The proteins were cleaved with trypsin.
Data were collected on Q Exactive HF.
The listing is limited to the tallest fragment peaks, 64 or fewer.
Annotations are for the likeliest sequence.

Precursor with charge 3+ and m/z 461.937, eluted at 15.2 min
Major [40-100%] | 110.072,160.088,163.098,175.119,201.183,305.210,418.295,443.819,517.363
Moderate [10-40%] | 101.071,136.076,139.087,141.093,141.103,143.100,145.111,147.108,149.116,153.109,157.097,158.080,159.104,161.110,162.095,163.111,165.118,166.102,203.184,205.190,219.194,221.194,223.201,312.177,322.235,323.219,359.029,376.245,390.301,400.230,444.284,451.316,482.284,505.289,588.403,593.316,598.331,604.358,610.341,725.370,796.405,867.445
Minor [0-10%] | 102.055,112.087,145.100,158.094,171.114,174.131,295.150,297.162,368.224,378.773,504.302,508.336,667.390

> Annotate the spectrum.
y1 = 175.12 | y2 = 312.18 | y4 = 482.28 | y5 = 610.34 | y6 = 725.37 | y7 = 796.41 | y8 = 867.45 | b1 = 418.30 | b2 = 517.36 | b3 = 588.40 | y1-NH3 = 158.09 | y2-NH3 = 295.15 | y5-NH3 = 593.32 | y5-NH3^2 = 297.16 | a1 = 390.30 | Q immonium = 101.07 | H immonium = 110.07 | R-NH3 immonium = 112.09 | cleaved tag = 305.21

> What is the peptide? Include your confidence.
{"(itraq8)-IVAADQGLHR": "almost certain, 99%"}

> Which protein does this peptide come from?
Protocadherin 11 (A0A3Q1FTH4), residues 746 to 755 (other genes whose proteins hold it: 2).

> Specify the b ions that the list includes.
b1, b2 and b3.